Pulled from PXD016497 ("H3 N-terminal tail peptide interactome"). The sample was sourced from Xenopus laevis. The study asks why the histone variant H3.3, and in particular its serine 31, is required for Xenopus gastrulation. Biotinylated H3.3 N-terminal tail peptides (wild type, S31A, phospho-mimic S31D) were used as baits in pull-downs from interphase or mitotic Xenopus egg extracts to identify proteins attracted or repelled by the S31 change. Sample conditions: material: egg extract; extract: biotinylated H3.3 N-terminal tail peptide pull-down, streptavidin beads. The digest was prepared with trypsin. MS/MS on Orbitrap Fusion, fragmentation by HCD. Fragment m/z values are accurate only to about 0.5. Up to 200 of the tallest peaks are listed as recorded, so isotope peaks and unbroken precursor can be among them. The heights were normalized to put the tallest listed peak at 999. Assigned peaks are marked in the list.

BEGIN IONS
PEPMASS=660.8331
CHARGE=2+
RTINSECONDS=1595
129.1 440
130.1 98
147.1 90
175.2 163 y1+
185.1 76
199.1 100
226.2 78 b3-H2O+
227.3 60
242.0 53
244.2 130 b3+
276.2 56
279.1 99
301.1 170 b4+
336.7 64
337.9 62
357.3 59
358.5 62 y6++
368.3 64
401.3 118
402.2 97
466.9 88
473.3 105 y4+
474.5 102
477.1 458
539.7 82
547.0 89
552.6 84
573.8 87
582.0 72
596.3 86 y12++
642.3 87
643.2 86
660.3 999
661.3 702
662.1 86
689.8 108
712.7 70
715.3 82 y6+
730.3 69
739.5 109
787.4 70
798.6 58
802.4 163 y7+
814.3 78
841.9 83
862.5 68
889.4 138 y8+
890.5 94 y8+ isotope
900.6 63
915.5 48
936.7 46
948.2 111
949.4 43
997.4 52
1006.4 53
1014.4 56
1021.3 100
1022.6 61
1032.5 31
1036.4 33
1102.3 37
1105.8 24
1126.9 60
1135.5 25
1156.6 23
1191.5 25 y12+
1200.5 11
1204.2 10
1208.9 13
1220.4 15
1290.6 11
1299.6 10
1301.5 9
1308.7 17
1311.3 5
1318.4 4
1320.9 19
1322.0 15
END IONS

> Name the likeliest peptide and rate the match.
* (ac)-SGGGMSSIEAVKR 99%

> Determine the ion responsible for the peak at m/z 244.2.
m/z 244.2 is due to b3+, that is, the first 3 residues (SGG), charge 1+.